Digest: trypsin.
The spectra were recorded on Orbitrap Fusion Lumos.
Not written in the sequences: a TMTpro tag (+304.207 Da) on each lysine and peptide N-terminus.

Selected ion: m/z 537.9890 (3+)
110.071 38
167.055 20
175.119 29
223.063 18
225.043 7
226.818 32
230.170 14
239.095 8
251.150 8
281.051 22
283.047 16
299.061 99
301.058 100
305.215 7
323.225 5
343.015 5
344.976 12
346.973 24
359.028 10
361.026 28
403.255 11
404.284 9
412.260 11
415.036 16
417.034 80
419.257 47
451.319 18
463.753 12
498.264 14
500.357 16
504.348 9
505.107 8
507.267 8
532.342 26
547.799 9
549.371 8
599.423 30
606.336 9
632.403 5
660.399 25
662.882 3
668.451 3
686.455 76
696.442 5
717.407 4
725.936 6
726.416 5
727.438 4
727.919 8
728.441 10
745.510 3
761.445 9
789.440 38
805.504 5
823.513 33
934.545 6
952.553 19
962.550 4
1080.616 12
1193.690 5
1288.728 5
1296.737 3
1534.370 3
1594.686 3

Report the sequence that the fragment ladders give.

Taking the precursor at m/z 537.9890 with its charge of 3+, we get a neutral mass of 1610.945 Da.

y series, read from the C-terminus, starting from water plus a proton (19.018):
y1 175.119: +156.101 = R
y(n) 500.357: +325.238 = a stretch that the mass alone does not identify
y(n) 599.423: +99.066 = V
y(n) 686.455: +87.032 = S
y(n) 823.513: +137.058 = H
y(n) 952.553: +129.040 = E
y(n) 1080.616: +128.063 = Q
y(n) 1193.690: +113.074 = L/I
Remainder from the last y ion to MH+: 418.26 = N with the terminal +304.21

Starting from a proton (1.007), the b series reads from the N-terminus:
b1 419.257: +418.250 = N with the terminal +304.21
b2 532.342: +113.085 = L/I
b3 660.399: +128.057 = Q
b4 789.440: +129.041 = E

Reading, N- to C-terminus: NLQEHSV(325.238 Da)R (unresolved stretches are given as masses). L stands for leucine or isoleucine, which have the same mass.

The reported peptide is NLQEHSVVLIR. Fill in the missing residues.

325.238: VLI, 325.237 by calculation
Peptide mass: 1610.943 Da (calculated).

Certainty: 0.99
Annotation:
immonium H	110.071
y1	175.119
tag ion	305.215
y7-H2O++	403.255
y7++	412.260
b1	419.257
b5++	463.753
b6-H2O++	498.264
y4	500.357
a2	504.348
b6++	507.267
b2	532.342
b7-H2O++	547.799
y5	599.423
b8++	606.336
a3	632.403
b3	660.399
b9++	662.882
y6-H2O	668.451
y6	686.455
a4	761.445
b4	789.440
y7-H2O	805.504
y7	823.513
y8-H2O	934.545
y8	952.553
y9	1080.616
y10	1193.690